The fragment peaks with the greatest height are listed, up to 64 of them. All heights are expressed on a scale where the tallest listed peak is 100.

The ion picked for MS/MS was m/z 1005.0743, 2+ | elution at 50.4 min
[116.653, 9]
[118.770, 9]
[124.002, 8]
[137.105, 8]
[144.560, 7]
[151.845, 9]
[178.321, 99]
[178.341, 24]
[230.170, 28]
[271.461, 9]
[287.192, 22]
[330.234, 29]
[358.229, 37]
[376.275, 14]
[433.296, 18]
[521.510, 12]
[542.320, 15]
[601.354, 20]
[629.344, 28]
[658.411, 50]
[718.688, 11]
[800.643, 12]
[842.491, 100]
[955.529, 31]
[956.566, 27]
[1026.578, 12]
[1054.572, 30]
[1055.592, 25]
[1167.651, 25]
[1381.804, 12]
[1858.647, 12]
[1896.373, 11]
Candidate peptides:
1) [TMT6plex]-GAPSSPATGVLPSPQGK[TMT6plex] (prob. 99%)
Formula: C83[13C]8H151N21[15N]2O27; Precursor error: -0.9 ppm; Matched intensity: 54%; Protein: Nucleoporin NUP188 (NUP188, Q5SRE5); Residues: 1705-1721; Organism: Homo sapiens; Residues the ladder does not order: P3-S5, P6-V10, P12-S13, P14-Q15
Peak labels: 376.275 y1 | 433.296 y2 | 658.411 y4 | 842.491 y6 | 287.192 b1 | 358.229 b2 | 629.344 b5 | 1054.572 b10 | 1167.651 b11 | 330.234 a2 | 601.354 a5 | 1026.578 a10 | 230.170 whole tag

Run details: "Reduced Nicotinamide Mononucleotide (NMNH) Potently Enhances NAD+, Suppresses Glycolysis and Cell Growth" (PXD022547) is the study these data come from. The material is from Homo sapiens. Sample conditions: material: cultured cells. For digestion, trypsin was used. Instrument and fragmentation method: Orbitrap Fusion Lumos, HCD.